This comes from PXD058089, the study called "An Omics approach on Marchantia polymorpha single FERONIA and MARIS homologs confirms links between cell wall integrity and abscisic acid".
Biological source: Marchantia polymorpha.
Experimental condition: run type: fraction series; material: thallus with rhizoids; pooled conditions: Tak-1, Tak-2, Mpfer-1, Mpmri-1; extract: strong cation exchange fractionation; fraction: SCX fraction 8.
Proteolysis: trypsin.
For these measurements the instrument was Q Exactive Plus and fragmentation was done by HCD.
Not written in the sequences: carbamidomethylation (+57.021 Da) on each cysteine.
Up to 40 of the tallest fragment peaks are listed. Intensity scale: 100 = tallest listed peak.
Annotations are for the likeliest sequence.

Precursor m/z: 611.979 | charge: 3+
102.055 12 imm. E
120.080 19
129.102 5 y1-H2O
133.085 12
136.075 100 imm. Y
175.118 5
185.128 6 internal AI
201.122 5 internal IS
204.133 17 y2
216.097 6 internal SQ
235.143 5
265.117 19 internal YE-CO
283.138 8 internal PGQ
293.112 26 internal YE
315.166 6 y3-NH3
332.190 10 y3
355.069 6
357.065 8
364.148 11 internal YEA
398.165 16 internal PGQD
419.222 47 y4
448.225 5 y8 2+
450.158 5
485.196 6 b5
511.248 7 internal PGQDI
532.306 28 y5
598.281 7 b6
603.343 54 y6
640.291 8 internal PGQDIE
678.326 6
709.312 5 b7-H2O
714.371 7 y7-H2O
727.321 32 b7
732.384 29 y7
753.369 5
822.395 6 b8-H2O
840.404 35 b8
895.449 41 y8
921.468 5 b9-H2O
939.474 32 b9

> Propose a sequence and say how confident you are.
- SPGQDIELVYEAISQGK - confident, 99%